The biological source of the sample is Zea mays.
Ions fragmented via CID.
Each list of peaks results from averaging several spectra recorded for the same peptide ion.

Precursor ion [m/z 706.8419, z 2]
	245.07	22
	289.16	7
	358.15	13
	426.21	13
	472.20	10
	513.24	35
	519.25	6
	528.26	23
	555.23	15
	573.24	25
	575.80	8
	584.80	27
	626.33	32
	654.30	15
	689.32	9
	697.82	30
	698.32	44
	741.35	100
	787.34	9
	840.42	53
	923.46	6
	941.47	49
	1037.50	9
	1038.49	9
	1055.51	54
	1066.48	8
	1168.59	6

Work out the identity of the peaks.
y2 +NR at 289.16, y3 +H at 426.21, y4 +S at 513.24, y5 +L at 626.33, y6 +D at 741.35, y7 +V at 840.42, y8 +T at 941.47, y9 +N at 1055.51, y9 2+ at 528.26, y10 +I at 1168.59, y10 2+ at 584.80, b2 +DE at 245.07, b3 +I at 358.15, b4 +N at 472.20, b5 +T at 573.24, b7 +VD at 787.34, y8-H2O at 923.46, y9-H2O at 1037.50, y9-NH3 at 1038.49, y9-H2O 2+ at 519.25, y10-H2O 2+ at 575.80, b5-H2O at 555.23, b6-H2O at 654.30, parent-H2O 2+ at 697.82, parent-NH3 2+ at 698.32

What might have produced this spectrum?
DEINTVDLSHNR (prob. 0.99)

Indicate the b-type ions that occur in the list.
b2, b3, b4, b5 and b7.

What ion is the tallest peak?
m/z 741.35 corresponds to y6, i.e. the last 6 residues (DLSHNR), charge 1+.